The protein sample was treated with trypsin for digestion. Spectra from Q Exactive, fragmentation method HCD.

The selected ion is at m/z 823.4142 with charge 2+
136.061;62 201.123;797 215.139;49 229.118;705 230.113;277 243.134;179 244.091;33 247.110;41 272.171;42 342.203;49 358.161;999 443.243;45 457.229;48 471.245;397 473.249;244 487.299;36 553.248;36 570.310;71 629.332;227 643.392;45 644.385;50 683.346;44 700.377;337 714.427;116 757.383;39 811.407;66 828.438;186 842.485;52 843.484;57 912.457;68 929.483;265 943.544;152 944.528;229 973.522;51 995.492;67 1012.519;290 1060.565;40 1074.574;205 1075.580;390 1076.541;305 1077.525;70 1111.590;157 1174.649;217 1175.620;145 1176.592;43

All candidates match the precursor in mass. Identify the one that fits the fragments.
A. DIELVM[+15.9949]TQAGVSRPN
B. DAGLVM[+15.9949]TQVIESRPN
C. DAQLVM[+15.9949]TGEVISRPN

Result: A, DIELVM[+15.9949]TQAGVSRPN.

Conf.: firm
Assigned peaks: 358.161 (b3), 201.123 (a2), 229.118 (b2), 471.245 (b4), 700.377 (y7), 1012.519 (y10-CH4SO), 230.113 (y2), 929.483 (y9), 473.249 (y4), 629.332 (y6), 828.438 (y8), 243.134 (internal-IE), 1111.590 (y11-CH4SO), 570.310 (b5), 912.457 (y9-NH3), 811.407 (y8-NH3), 342.203 (internal-ELV), 215.139 (internal-IE-CO), 683.346 (y7-NH3), 247.110 (internal-VM[+15.9949]), 757.383 (b14 2+)